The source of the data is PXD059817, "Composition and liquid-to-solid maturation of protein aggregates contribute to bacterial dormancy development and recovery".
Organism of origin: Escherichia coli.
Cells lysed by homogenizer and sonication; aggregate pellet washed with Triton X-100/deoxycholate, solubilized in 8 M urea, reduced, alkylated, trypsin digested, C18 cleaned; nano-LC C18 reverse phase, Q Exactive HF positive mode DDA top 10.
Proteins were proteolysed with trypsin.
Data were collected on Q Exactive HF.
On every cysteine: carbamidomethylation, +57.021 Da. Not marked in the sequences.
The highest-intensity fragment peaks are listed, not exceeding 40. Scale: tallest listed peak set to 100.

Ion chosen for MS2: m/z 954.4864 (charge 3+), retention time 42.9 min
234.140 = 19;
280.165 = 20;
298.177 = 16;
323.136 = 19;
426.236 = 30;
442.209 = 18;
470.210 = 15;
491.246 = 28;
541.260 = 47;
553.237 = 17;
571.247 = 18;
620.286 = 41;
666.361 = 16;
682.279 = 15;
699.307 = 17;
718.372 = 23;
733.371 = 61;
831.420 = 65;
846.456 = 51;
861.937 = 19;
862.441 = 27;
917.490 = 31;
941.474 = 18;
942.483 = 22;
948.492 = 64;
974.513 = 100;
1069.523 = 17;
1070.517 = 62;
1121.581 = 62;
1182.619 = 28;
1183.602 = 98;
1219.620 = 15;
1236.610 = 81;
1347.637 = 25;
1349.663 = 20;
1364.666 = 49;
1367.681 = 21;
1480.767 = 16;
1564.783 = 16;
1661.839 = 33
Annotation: 491.246 (y4), 620.286 (y5), 733.371 (y6), 846.456 (y7), 917.490 (y8), 974.513 (y9), 1121.581 (y10), 1236.610 (y11), 1364.666 (y12), 1564.783 (y14), 1661.839 (y15), 831.420 (y15^2), 1347.637 (y12-NH3), 323.136 (b3-NH3), 571.247 (b5-NH3), 699.307 (b6-H2O), 941.474 (b8-NH3), 1069.523 (b9-H2O), 1070.517 (b9-NH3), 1182.619 (b10-H2O), 1183.602 (b10-NH3), 1367.681 (b12-NH3), 1480.767 (b13-NH3), 861.937 (b15-H2O^2), 1349.663 (b24-NH3^2), 948.492 (prec-H2O^3), 280.165 (int(LPS-H2O)), 298.177 (int(LPS)), 426.236 (int(PSLQ)), 541.260 (int(PSLQD)), 862.441 (b15-H2O^2 iso1)
Best match: QPNFTEKLELPSLQDFGALLEEQSK - 99%
PTMs: none
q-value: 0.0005
Source protein: Pyruvate dehydrogenase E1 component (aceE, P0AFG9)
Residues: 467-491
Species: Escherichia coli
Precursor neutral mass: 2860.437 Da
Residues the ladder does not order: Q1-L10, S12-L13, E22-K25